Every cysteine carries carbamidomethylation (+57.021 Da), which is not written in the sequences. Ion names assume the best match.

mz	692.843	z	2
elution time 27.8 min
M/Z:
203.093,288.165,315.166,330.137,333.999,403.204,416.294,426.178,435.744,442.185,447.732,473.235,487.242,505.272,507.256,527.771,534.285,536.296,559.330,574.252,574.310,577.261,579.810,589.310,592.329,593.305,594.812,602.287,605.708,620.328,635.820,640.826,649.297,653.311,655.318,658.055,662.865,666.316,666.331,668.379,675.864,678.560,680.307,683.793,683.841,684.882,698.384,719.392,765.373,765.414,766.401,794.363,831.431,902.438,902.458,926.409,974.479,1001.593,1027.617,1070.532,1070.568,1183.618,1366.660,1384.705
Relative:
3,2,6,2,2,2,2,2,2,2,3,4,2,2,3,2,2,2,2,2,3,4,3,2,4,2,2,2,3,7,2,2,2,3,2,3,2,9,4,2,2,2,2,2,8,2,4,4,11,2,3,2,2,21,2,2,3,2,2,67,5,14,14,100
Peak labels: 666.316 -> y5 | 765.373 -> y6 +V | 902.438 -> y7 +H | 487.242 -> y8++ +A | 1070.532 -> y9 +P | 1183.618 -> y10 +I | 315.166 -> b3 +SNI | 620.328 -> b6 +PAH | 719.392 -> b7 +V | 640.826 -> y11-NH3++ | 592.329 -> a6 | 683.841 -> parent-H2O++
Candidates, best first:
1. SNIPAHVSPCFR, firm, 99%
Monoisotopic mass: 1383.6718 Da; Intensity explained: 40%; Backbone bonds with an ion: 6 of 11; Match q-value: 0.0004; Specificity: one end was not made by the enzyme; Stretches of unproven order: S1-N2, S8-R12

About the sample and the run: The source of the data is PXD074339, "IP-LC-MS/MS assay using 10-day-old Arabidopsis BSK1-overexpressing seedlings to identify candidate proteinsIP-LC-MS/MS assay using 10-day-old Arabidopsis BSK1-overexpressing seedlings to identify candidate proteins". Sample origin: Arabidopsis thaliana. Sample details: material: seedlings; time: 10 days; extract: anti-GFP immunoprecipitation. Digestion protease: trypsin. MS2 spectra: CID, acquired on timsTOF Pro.